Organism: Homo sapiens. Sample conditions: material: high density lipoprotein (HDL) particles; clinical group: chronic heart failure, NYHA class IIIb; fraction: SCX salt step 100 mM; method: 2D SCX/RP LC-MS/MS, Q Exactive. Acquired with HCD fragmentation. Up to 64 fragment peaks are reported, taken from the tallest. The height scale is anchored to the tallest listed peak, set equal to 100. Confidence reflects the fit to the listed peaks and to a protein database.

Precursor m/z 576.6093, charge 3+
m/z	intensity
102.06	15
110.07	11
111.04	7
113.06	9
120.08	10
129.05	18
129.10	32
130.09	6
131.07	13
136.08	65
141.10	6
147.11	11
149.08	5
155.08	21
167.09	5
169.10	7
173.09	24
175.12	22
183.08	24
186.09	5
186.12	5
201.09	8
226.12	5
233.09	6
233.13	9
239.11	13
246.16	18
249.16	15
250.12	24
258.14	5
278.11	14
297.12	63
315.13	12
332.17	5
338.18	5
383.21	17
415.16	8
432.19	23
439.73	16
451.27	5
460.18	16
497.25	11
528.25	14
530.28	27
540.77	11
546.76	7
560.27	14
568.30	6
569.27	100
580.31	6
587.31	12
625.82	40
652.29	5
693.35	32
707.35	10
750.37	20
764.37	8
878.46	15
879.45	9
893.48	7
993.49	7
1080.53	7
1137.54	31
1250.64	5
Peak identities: a1 at 102.06, imm. H at 110.07, imm. F at 120.08, imm. Y at 136.08, a2 at 173.09, b2-H2O at 183.08, internal-AN at 186.09, b2 at 201.09, internal-NY-CO at 250.12, internal-IGS at 258.14, internal-NY at 278.11, b3-H2O at 297.12, b3 at 315.13, y7++ at 439.73, b4-H2O at 460.18, y8++ at 497.25, y9++ at 540.77, y10-H2O++ at 560.27, y10++ at 569.27, y5 at 587.31, y11++ at 625.82, y12++ at 707.35, y6 at 750.37, y13++ at 764.37, y7 at 878.46, y8 at 993.49, y9 at 1080.53, y10 at 1137.54, y11 at 1250.64
Suggested sequence: EANYIGSDKYFHARG
Est. probability: 99%
Elemental formula: C77H110N22O24; Calculated monoisotopic mass: 1726.8063 Da; Explained intensity: 60%; Cleavages seen: 9 of 14; Precursor neutral mass: 1726.806 Da; Residues whose order the peaks leave open: E1-A2, F11-G15